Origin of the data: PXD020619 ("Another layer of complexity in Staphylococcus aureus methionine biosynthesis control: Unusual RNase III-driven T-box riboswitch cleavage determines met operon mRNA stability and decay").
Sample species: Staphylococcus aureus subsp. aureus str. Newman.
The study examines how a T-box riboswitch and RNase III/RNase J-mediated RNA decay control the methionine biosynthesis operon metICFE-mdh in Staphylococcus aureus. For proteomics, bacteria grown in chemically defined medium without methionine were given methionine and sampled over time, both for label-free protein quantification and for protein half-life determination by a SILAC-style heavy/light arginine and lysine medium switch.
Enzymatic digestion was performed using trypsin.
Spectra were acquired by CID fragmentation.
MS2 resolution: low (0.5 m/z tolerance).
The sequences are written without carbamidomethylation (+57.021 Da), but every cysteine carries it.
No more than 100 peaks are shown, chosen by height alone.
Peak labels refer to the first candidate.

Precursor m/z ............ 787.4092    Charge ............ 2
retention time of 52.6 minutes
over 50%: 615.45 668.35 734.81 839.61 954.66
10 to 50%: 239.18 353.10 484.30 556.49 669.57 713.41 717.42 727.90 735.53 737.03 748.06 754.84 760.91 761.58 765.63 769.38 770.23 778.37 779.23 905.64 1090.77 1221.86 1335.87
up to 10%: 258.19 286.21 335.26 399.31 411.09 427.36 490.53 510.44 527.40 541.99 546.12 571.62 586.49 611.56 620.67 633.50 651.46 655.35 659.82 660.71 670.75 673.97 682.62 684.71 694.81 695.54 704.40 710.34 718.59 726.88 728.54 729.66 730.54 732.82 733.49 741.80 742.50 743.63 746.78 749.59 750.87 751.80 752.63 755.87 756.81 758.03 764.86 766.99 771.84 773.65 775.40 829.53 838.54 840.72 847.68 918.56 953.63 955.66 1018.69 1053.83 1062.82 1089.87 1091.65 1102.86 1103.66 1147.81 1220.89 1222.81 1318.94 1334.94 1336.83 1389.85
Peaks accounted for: y3 +LER[+10.0083] = 427.36, y4 +E = 556.49, y7 +GII = 839.61, y8 +D = 954.66, y9 +K[+8.0142] = 1090.77, y10 +M = 1221.86, y11 +N = 1335.87, y11^2 = 668.35, y12^2 +H = 737.03, b2 +TH = 239.18, b4 +NM = 484.30, b6 +K[+8.0142]D = 735.53, b8 +GI = 905.64, b9 +I = 1018.69, b10 +E = 1147.81, b12 +LE = 1389.85, y6-NH3 = 765.63, b3-H2O = 335.26, b6-H2O = 717.42, b7-NH3 = 775.40, precursor-H2O^2 = 778.37, y7 iso1 = 840.72, y8 iso1 = 955.66, y9 iso1 = 1091.65, y10 iso1 = 1222.81, y11 iso1 = 1336.83
Match: THNMK[+8.0142]DGIIELER[+10.0083] - 0.99
Monoisotopic mass: 1572.8049 Da
Precursor error: -0.7 ppm
Intensity explained: 42%
Bond coverage: 10 of 12
Species: Staphylococcus aureus
Precursor neutral mass: 1572.804 Da
Order taken from the database: G7-I8, L11-E12